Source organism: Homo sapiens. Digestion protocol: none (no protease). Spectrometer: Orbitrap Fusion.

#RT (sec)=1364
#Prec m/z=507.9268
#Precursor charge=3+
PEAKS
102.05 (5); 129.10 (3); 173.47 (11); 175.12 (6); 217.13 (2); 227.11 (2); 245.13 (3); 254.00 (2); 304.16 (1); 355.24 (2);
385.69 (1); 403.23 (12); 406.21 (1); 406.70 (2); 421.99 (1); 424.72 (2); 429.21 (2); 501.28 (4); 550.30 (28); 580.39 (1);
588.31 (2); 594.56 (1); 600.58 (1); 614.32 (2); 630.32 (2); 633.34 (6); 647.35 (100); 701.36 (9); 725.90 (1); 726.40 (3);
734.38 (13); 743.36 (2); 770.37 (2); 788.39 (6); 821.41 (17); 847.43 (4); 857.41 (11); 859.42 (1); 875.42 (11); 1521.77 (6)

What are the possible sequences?
SRKEAESSPFVER (99%)

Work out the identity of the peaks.
immonium E = 102.05 | y1+ = 175.12 | int(PF-CO) = 217.13 | b2-NH3+ = 227.11 | int(PF) = 245.13 | y2+ = 304.16 | b7-H2O++ = 385.69 | y3+ = 403.23 | b8-H2O++ = 429.21 | b4+ = 501.28 | y4+ = 550.30 | y5-NH3+ = 630.32 | y5+ = 647.35 | b6+ = 701.36 | y6+ = 734.38 | b7-H2O+ = 770.37 | b7+ = 788.39 | y7+ = 821.41 | a8+ = 847.43 | b8-H2O+ = 857.41 | b8+ = 875.42 | prec+ = 1521.77